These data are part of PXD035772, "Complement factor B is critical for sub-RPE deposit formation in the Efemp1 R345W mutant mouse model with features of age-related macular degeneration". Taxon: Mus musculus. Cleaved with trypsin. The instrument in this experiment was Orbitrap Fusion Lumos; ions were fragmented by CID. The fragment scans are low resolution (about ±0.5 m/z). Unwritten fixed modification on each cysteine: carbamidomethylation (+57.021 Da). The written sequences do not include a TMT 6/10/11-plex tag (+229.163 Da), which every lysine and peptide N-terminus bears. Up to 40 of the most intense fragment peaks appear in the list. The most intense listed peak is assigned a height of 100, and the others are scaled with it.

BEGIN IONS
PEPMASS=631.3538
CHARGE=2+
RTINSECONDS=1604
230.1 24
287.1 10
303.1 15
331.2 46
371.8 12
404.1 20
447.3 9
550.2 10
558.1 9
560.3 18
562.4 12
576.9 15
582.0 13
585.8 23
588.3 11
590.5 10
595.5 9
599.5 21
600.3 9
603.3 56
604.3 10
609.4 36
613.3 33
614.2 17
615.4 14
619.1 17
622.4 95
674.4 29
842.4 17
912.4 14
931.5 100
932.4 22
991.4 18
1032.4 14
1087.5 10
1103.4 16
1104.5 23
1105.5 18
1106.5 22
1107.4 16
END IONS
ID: TPCPNSK - 80% / something unlisted - 20%
Precursor neutral mass: 1260.693 Da
Fragment ions: 931.5 (y6) | 622.4 (p-H2O(2+)) | 331.2 (b1) | 674.4 (y4) | 932.4 (y6 13C) | 560.3 (a3) | 303.1 (a1) | 588.3 (b3)